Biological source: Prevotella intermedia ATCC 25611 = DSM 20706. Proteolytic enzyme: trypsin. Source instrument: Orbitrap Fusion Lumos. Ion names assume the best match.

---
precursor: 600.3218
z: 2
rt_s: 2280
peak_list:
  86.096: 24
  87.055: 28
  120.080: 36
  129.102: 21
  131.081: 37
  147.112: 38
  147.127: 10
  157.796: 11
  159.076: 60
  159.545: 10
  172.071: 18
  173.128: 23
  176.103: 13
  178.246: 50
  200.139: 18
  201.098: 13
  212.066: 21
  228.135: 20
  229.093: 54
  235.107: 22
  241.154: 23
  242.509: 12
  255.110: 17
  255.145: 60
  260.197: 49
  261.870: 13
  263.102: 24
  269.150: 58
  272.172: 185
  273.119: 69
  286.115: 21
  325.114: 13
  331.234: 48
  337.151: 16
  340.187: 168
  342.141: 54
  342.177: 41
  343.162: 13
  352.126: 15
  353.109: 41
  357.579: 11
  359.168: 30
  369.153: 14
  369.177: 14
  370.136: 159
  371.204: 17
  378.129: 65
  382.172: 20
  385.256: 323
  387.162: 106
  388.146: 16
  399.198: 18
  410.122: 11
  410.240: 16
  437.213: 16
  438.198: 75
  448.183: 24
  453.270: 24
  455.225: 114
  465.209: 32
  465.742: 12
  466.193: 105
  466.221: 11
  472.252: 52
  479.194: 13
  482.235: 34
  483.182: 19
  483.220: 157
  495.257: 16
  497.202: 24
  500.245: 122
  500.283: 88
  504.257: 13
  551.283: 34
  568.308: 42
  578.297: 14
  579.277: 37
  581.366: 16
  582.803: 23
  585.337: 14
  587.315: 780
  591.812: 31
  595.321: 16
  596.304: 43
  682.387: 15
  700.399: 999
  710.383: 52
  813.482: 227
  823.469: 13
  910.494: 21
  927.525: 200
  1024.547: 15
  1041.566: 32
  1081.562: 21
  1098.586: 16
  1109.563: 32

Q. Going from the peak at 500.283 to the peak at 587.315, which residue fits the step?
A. Delta = 87.032; match: serine (S) (residue mass 87.032).

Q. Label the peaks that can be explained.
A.
* 700.399 = y6
* 587.315 = y5
* 385.256 = y3
* 813.482 = y7
* 927.525 = y8
* 272.172 = y2
* 370.136 = b4-NH3
* 483.220 = b5-NH3
* 500.245 = b5
* 387.162 = b4
* 500.283 = y4
* 273.119 = b3
* 255.145 = y2-NH3
* 159.076 = b2
* 229.093 = int. NN
* 472.252 = a5
* 596.304 = b6-NH3
* 342.177 = int. NNL
* 131.081 = a2
* 482.235 = b5-H2O
* 1041.566 = y9
* 591.812 = p-NH3^2+
* 359.168 = a4
* 87.055 = Imm-N
* 86.096 = Imm-L/I
* 286.115 = int. GNN
* 1081.562 = y10-NH3
* 910.494 = y8-NH3
* 228.135 = int. NL
* 172.071 = int. GN
* 399.198 = int. GNNL
* 200.139 = int. NL-CO
* 255.110 = b3-H2O
* 595.321 = b6-H2O
* 1098.586 = y10
* 682.387 = y6-H2O
* 1024.547 = y9-NH3
* 369.153 = b4-H2O
* 201.098 = int. NN-CO

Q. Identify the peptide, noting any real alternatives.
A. TGNNLISDLPR
Certainty: 99%

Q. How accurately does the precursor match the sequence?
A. Calc. m/z 600.3226, error -1.3 ppm.